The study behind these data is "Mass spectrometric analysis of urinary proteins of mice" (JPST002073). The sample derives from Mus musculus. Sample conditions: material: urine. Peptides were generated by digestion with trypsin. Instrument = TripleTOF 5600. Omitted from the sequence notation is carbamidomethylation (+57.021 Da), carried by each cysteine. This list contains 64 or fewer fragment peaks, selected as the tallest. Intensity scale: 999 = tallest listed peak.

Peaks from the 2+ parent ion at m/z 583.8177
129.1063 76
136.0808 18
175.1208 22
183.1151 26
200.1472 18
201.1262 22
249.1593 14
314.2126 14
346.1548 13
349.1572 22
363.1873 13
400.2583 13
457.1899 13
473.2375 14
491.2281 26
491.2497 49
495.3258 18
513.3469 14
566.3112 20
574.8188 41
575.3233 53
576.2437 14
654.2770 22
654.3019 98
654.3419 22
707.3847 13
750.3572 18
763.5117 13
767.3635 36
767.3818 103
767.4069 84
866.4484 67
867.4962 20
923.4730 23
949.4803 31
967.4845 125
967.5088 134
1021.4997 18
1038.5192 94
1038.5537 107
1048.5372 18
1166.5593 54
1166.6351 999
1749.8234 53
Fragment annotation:
- y1, 175.1208
- y3, 363.1873
- y4, 491.2497
- y5, 654.3019
- y6, 767.3818
- y7, 866.4484
- y8, 967.5088
- y9, 1038.5537
- b4, 400.2583
- b5, 513.3469
- y3-NH3, 346.1548
- y6-NH3, 750.3572
- y8-H2O, 949.4803
- y9-NH3, 1021.4997
- b2-NH3, 183.1151
- b5-H2O, 495.3258
- precursor-H2O^2+, 574.8188
- precursor-NH3^2+, 575.3233
Top hit: KATVLYQGMR
Conf.: 0.99
Mods: none; Formula: C51H87N15O14S; Calculated mass: 1165.6278 Da; Precursor mass error: -5.9 ppm; Explained intensity: 31%; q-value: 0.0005; Residues the ladder does not order: G8-M9